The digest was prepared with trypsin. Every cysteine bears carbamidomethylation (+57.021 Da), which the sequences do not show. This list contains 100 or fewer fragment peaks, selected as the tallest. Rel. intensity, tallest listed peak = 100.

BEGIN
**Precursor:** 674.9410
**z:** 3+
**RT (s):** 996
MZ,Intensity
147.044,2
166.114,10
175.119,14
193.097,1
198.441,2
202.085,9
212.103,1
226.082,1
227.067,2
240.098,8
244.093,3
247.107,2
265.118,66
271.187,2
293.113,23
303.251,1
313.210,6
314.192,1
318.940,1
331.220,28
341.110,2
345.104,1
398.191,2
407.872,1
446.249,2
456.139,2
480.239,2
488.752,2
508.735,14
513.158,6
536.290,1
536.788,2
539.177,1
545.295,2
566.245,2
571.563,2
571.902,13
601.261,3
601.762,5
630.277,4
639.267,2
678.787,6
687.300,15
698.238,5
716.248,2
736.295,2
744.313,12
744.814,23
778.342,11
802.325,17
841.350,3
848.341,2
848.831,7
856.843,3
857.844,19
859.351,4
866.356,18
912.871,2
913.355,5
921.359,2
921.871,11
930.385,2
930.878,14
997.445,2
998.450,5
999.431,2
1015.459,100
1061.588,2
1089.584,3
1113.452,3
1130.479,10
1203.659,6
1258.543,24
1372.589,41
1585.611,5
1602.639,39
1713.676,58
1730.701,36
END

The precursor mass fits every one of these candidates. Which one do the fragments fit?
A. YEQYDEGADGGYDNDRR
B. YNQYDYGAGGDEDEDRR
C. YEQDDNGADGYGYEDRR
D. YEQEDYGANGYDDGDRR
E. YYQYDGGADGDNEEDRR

C
b and y ions matched: 8 for A, 5 for B, 14 for C, 8 for D and 6 for E.

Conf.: very high
Fragment ions: 175.119 = y1, 331.220 = y2, 166.114 = y2²⁺, 446.249 = y3, 398.191 = y6²⁺, 1015.459 = y8, 1130.479 = y9, 601.261 = y10²⁺, 1258.543 = y11, 1372.589 = y12, 744.313 = y13²⁺, 1602.639 = y14, 1730.701 = y15, 293.113 = b2, 313.210 = y2-H2O, 314.192 = y2-NH3, 778.342 = y6-NH3, 997.445 = y8-H2O, 1113.452 = y9-NH3, 1585.611 = y14-NH3, 1713.676 = y15-NH3, 856.843 = y15-H2O²⁺, 265.118 = a2, 244.093 = internal QD, 345.104 = internal DDN